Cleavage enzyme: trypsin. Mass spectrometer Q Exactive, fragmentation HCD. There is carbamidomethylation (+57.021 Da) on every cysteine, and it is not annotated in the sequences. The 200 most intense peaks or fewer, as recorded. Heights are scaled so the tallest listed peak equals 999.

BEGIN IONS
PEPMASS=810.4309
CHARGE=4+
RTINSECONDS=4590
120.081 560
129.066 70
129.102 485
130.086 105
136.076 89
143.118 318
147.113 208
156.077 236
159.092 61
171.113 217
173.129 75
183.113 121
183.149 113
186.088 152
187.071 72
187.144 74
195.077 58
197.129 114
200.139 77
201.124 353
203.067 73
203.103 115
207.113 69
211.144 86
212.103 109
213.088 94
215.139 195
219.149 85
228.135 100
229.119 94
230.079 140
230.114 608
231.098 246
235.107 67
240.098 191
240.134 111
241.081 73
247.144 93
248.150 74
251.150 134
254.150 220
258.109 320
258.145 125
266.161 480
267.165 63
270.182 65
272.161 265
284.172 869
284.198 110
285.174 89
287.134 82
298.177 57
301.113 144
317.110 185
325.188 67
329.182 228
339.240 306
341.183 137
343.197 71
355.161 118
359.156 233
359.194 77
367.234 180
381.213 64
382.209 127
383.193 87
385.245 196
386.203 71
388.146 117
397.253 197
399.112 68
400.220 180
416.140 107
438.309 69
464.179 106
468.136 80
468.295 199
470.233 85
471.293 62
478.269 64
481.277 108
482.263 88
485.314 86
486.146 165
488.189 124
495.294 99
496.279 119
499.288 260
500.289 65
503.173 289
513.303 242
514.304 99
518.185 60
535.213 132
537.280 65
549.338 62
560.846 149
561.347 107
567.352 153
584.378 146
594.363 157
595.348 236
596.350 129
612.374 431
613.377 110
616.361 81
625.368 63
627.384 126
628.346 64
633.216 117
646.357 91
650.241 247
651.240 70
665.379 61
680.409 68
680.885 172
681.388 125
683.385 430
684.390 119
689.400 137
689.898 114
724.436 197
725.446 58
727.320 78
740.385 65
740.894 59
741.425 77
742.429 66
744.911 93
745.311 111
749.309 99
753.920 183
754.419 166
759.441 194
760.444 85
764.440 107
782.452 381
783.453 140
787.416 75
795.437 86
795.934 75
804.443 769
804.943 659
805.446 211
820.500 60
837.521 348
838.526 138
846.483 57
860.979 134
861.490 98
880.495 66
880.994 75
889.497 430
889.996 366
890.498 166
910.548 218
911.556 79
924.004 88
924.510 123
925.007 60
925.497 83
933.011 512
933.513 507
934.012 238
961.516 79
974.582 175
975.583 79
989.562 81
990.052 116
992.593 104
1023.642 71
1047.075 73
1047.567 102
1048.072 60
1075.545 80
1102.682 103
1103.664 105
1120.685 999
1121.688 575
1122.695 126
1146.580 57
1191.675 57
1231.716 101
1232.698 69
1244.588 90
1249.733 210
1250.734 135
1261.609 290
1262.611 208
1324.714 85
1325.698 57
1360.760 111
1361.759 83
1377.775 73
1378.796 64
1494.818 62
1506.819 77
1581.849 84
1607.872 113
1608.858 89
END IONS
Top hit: LGITQVFSDNADLSGITEQEPLKVSQALHK
How sure: confident, 99%
Mods: none; Mass error: +2.0 ppm; Backbone bonds with an ion: 25 of 29; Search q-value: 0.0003; Observed mass: 3237.694 Da; Residues the ladder does not order: L1-G2, S8-N10, S25-Q26
Marked peaks: y1 = 147.11; y2 = 284.17; y3 = 397.25; y4 = 468.30; y6 = 683.39; y7 = 782.45; y8 = 910.55; y9 = 1023.64; y10 = 1120.69; y10 2+ = 560.85; y11 = 1249.73; y11 2+ = 625.37; y12 = 1377.78; y12 2+ = 689.40; y13 = 1506.82; y13 2+ = 753.92; y14 = 1607.87; y14 2+ = 804.44; y15 2+ = 860.98; y16 2+ = 889.50; y17 2+ = 933.01; y18 2+ = 989.56; y19 2+ = 1047.08; b2 = 171.11; b3 = 284.20; b4 = 385.25; b5 = 513.30; b6 = 612.37; b7 = 759.44; b10 = 1075.55; b11 = 1146.58; b12 = 1261.61; y1-H2O = 129.10; y1-NH3 = 130.09; y2-H2O = 266.16; y6-H2O = 665.38; y7-H2O = 764.44; y10-H2O = 1102.68; y10-NH3 = 1103.66; y11-H2O = 1231.72; y11-NH3 = 1232.70; y11-H2O 2+ = 616.36; y12-NH3 = 1360.76; y12-NH3 2+ = 680.89; y13-H2O 2+ = 744.91; y14-H2O 2+ = 795.44; y16-H2O 2+ = 880.50; y17-H2O 2+ = 924.00; b4-H2O = 367.23; b5-H2O = 495.29; b5-NH3 = 496.28; b6-H2O = 594.36; b6-NH3 = 595.35; b7-H2O = 741.43; b12-NH3 = 1244.59; a2 = 143.12; a6 = 584.38; internal LS-CO = 173.13; internal LS-H2O = 183.11; internal PL-CO = 183.15; internal NA = 186.09; internal AD = 187.07; internal IT-CO = 187.14; internal IT-H2O = 197.13; internal QV-CO = 200.14; internal LS = 201.12; internal SD = 203.07; internal TE-CO = 203.10; internal FS-CO = 207.11; internal PL = 211.14; internal TQ-H2O = 212.10; internal TE-H2O = 213.09; internal IT = 215.14; internal VF-CO = 219.15; internal QV = 228.14; internal DL = 229.12; internal DN = 230.08; internal TQ = 230.11; internal TE = 231.10; internal FS = 235.11; internal EQ-H2O = 240.10; internal LSG-H2O = 240.13; internal VF = 247.14; internal LH = 251.15; internal GIT-H2O = 254.15; internal EQ = 258.11; internal LSG = 258.15; internal GIT = 272.16; internal SQA = 287.13; internal DNA = 301.11; internal SDN = 317.11; internal ITQ-H2O = 325.19; internal TQV = 329.18; internal PLK = 339.24; internal ITQ = 343.20; internal QEP = 355.16; internal TEQ = 359.16; internal SGIT = 359.19; internal VSQA = 386.20; internal SDNA = 388.15; internal GITQ = 400.22; internal DNAD = 416.14; internal PLKV = 438.31; internal FSDN = 464.18; F immonium = 120.08; y2-H2O isotope = 267.17; y2 isotope = 285.17; b5 isotope = 514.30; y10 2+ isotope = 561.35; b6-NH3 isotope = 596.35; b6 isotope = 613.38; y12-NH3 2+ isotope = 681.39; y6 isotope = 684.39; y12 2+ isotope = 689.90; b7-H2O isotope = 742.43; y13 2+ isotope = 754.42; b7 isotope = 760.44; y7 isotope = 783.45; y14-H2O 2+ isotope = 795.93; y14 2+ isotope = 804.94; y14 2+ 2nd isotope = 805.45; y16-H2O 2+ isotope = 880.99; y16 2+ isotope = 890.00; y16 2+ 2nd isotope = 890.50; y8 isotope = 911.56; y17-H2O 2+ isotope = 924.51; y17-H2O 2+ 2nd isotope = 925.01; y17 2+ isotope = 933.51; y17 2+ 2nd isotope = 934.01; y19 2+ isotope = 1047.57; y19 2+ 2nd isotope = 1048.07; y10 isotope = 1121.69; y10 2nd isotope = 1122.70; y11 isotope = 1250.73; b12 isotope = 1262.61; y12-NH3 isotope = 1361.76